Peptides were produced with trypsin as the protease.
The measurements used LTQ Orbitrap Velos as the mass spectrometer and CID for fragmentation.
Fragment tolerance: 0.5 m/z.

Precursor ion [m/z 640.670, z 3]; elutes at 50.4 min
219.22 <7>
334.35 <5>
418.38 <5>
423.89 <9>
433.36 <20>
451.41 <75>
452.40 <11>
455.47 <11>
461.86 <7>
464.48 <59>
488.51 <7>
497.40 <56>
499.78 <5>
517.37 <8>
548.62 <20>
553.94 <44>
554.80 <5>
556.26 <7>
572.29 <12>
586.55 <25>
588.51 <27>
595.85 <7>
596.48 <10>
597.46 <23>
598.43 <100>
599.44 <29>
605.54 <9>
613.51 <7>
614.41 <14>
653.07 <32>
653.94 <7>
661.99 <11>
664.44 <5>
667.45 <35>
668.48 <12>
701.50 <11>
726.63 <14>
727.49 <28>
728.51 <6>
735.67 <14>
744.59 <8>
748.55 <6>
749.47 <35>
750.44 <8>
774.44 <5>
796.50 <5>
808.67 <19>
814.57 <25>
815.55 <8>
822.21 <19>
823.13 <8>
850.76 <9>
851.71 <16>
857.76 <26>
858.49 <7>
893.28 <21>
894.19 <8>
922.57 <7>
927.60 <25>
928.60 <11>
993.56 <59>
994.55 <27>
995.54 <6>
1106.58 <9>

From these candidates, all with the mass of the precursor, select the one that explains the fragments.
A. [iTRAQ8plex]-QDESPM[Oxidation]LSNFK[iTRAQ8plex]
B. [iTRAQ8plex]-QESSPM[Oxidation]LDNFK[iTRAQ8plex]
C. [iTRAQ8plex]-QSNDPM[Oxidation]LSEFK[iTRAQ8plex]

Option C, [iTRAQ8plex]-QSNDPM[Oxidation]LSEFK[iTRAQ8plex].

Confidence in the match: 0.99
Peak annotations:
b5^2: 423.89
b1: 433.36
y1: 451.41
y1 M+1: 452.40
y5-18^2: 455.47
y5^2: 464.48
b6-18^2: 488.51
b6^2: 497.40
b7^2: 553.94
y7^2: 586.55
b8-18^2: 588.51
b8^2: 597.46
y2: 598.43
y2 M+1: 599.44
b9-18^2: 653.07
b9^2: 661.99
b10-18^2: 726.63
y3: 727.49
y3 M+1: 728.51
b10^2 or y10-18^2: 735.67
y10^2: 744.59
b4: 749.47
b4 M+1: 750.44
y4-18: 796.50
y4: 814.57
y4 M+1: 815.55
y5: 927.60
y5 M+1: 928.60
b6: 993.56
b6 M+1: 994.55
b7: 1106.58